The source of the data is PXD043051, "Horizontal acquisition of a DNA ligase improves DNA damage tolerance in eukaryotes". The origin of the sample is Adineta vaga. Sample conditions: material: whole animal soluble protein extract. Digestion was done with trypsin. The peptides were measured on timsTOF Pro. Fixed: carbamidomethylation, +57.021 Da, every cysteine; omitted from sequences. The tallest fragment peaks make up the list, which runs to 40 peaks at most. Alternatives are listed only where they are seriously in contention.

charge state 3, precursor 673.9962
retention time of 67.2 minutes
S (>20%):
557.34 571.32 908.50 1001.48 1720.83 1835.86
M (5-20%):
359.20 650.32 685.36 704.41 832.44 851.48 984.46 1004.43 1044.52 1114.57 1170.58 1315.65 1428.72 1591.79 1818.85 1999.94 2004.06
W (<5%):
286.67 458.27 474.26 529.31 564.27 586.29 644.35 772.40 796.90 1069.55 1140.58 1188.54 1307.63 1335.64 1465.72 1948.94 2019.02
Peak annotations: y5 = 571.32, y14 = 1720.83, y13 = 1591.79, y11 = 1315.65, y6 = 685.36, y12 = 1428.72, y7 = 832.44, y9 = 1044.52, y16+++ = 650.32, b11 = 1335.64, a11 = 1307.63, y4 = 474.26, y16 = 1948.94, b10 = 1188.54
Match: AVEEYLRDPDFNPDAIR
Confidence in the match: 99%
Other contenders: none close
Formula: C89H134N24O30 | Calculated monoisotopic mass: 2018.9698 Da | Mass error: -1.5 ppm | Share of listed intensity explained: 34% | Measured neutral mass: 2018.967 Da